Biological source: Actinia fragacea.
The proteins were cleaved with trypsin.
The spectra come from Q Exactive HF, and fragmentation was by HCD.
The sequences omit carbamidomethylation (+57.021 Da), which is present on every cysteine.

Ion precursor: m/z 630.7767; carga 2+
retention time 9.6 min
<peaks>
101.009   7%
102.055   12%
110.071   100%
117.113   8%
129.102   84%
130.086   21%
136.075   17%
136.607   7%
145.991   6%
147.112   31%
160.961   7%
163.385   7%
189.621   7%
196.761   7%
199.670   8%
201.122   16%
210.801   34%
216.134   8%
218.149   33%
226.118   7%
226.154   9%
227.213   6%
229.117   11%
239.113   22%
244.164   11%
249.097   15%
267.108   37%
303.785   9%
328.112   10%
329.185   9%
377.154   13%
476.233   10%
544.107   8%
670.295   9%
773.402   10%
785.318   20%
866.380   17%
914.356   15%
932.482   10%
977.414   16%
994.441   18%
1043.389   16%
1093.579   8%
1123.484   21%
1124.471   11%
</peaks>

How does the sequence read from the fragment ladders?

The precursor at m/z 630.7767, charge 2+, has a neutral mass of 1259.539 Da.

From the C-terminus, the y series, with water plus one proton (19.018) as its origin:
y1 147.112: +128.094 = K
y2 218.149: +71.037 = A
y4 476.233: +258.084 = perhaps E + E
y? 866.380: +390.147 = an unassigned stretch
y? 994.441: +128.061 = Q
y? 1123.484: +129.043 = E
Delta mass, final y ion to intact peptide (MH+): 137.06 = H

b ladder from the N-terminus, baseline proton = 1.007:
b2 267.108: +266.101 = a gap that could be E + H
b? 670.295: +403.187 = an unassigned stretch
b? 785.318: +115.023 = D
b? 914.356: +129.038 = E
From the last b ion to the whole peptide (MH+ - H2O): 328.18 = an unassigned stretch

b 670.295 plus y 866.380 differs from the neutral mass plus two protons by 275.12 = a gap that could be F + Q, or K + M(+15.99)
b 914.356 plus y 218.149 differs from the neutral mass plus two protons by 129.05 = E

Combined: HEQ[gap 275.12]DEEAK. These steps give only the mass of each gap.

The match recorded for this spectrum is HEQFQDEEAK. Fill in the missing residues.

FQ weighs 275.127, for the gap of 275.12.
Peptide mass: 1259.542 Da (calculated).

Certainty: 99%
Assignments: 110.071 is imm H, 129.102 is y1-H2O, 267.108 is b2, 218.149 is y2, 147.112 is y1, 239.113 is a2, 1123.484 is y9, 130.086 is y1-NH3, 785.318 is b6, 994.441 is y8, 866.380 is y7, 201.122 is y2-NH3, 977.414 is y8-NH3, 914.356 is b7, 249.097 is b2-H2O, 377.154 is b3-H2O, 102.055 is imm E, 476.233 is y4, 670.295 is b5